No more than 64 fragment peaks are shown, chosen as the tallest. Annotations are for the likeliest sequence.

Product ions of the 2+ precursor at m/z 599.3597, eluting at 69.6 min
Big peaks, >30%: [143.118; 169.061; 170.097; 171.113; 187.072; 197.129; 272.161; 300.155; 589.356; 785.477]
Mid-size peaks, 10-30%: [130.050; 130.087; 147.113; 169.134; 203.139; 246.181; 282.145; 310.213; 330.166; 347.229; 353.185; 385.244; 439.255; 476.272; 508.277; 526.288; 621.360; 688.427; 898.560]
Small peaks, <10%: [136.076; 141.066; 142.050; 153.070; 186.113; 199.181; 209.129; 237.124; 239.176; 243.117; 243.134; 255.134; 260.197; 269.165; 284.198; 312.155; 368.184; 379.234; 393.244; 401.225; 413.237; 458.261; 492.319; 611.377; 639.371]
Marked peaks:
  147.113 y1 +K
  260.197 y2 +L
  347.229 y3 +S
  476.272 y4 +E
  589.356 y5 +L
  688.427 y6 +V
  785.477 y7 +P
  393.244 y7(2+)
  898.560 y8 +L
  187.072 b2 +Q[Deamidated]G
  300.155 b3 +L
  413.237 b4 +L
  130.087 y1-17
  458.261 y4-18
  169.061 b2-18
  282.145 b3-18
  272.161 a3
  385.244 a4
  143.118 internal GL-28
  169.134 internal PV-28
  171.113 internal GL
  197.129 internal PV
  243.134 internal LE
  284.198 internal GLL
  310.213 internal LPV
  312.155 internal LES-18
  330.166 internal LES
  439.255 internal PVLE
  526.288 internal PVLES
  639.371 internal PVLESL
Proposed peptides:
1. Q[Deamidated]GLLPVLESLK (very high)
Molecular formula: C55H96N12O17
Precursor error: +2.7 ppm
Matched intensity: 72%
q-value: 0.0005

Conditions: Sampled organism(s): Equus caballus. Sample conditions: material: synovial fluid; health: healthy; collection: post mortem, abattoir; extract: ProteoMiner low-abundance protein enrichment, on-bead tryptic digest. Proteolysis: trypsin. Instrument: Q Exactive.